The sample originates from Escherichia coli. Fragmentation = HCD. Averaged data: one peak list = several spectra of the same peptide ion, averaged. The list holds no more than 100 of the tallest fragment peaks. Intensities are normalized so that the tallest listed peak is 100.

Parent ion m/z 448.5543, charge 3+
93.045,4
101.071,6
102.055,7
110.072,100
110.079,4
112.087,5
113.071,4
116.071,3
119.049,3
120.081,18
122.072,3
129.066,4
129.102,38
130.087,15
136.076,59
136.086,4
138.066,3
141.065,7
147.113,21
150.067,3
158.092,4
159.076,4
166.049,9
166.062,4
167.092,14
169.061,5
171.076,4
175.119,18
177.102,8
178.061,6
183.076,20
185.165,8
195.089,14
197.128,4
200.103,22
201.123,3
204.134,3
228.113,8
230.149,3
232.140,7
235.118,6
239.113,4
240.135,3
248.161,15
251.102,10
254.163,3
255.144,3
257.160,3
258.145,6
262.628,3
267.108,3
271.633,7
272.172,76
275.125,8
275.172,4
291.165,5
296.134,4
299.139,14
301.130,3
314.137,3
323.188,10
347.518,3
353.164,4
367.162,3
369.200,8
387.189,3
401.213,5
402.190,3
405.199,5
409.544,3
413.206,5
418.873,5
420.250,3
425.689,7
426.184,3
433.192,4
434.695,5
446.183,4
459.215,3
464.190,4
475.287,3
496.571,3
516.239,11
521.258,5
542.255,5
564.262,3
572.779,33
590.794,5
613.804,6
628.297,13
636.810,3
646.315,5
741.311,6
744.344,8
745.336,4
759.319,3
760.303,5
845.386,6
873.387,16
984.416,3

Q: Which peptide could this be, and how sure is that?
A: AQLNNMRDEPR (confidence 99%)

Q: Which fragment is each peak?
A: 101.071 [imm Q] | 102.055 [imm E] | 112.087 [imm R-NH3] | 158.092 [y1-NH3] | 175.119 [y1] | 183.076 [b2-NH3] | 200.103 [b2] | 254.163 [y2-H2O] | 255.144 [y2-NH3] | 272.172 [y2] | 401.213 [y3] | 402.190 [y6++] | 459.215 [y7++] | 516.239 [y4] | 564.262 [y9-NH3++] | 572.779 [y9++] | 628.297 [y10-NH3++] | 636.810 [y10++]

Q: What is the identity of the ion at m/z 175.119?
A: Peak m/z 175.119 -> y1: the last residue (R), charge 1+.